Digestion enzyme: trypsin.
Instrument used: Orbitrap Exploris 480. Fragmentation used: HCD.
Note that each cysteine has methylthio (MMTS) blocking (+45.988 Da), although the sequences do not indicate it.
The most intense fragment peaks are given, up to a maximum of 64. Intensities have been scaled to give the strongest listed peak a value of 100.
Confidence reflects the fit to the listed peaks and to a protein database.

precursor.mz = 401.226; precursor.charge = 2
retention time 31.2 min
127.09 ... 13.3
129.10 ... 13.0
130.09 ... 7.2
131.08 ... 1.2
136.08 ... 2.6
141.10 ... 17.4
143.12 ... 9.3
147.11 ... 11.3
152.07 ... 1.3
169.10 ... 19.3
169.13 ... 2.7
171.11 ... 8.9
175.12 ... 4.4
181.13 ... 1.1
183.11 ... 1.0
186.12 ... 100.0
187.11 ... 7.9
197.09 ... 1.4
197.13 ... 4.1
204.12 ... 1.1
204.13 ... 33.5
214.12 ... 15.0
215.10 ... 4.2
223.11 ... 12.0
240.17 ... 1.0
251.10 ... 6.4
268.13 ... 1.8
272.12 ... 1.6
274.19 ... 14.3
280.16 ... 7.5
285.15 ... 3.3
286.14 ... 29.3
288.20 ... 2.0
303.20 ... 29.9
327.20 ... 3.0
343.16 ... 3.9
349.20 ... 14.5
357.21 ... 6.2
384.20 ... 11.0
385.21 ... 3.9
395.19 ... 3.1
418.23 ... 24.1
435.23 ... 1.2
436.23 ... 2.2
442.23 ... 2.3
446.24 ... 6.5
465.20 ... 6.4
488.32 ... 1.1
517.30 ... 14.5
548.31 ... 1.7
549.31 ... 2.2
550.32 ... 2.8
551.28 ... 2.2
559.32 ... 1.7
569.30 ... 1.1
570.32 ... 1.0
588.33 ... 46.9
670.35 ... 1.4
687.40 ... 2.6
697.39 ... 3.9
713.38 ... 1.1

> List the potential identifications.
NVAVDVGK - 99%

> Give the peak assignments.
m/z 147.11: y1
m/z 204.13: y2
m/z 303.20: y3
m/z 418.23: y4
m/z 517.30: y5
m/z 588.33: y6
m/z 687.40: y7
m/z 214.12: b2
m/z 285.15: b3
m/z 129.10: y1-H2O
m/z 130.09: y1-NH3
m/z 187.11: y2-NH3
m/z 570.32: y6-H2O
m/z 197.09: b2-NH3
m/z 268.13: b3-NH3
m/z 186.12: a2
m/z 143.12: internal VA-CO
m/z 171.11: internal VA
m/z 215.10: internal VD
m/z 272.12: internal DVG
m/z 286.14: internal AVD
m/z 385.21: internal VAVD

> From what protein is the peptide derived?
Geranylgeranyl diphosphate reductase, chloroplastic (AXG93_2997s1060, A0A176VRI8), residues 188 to 195 (shared; other genes: 1).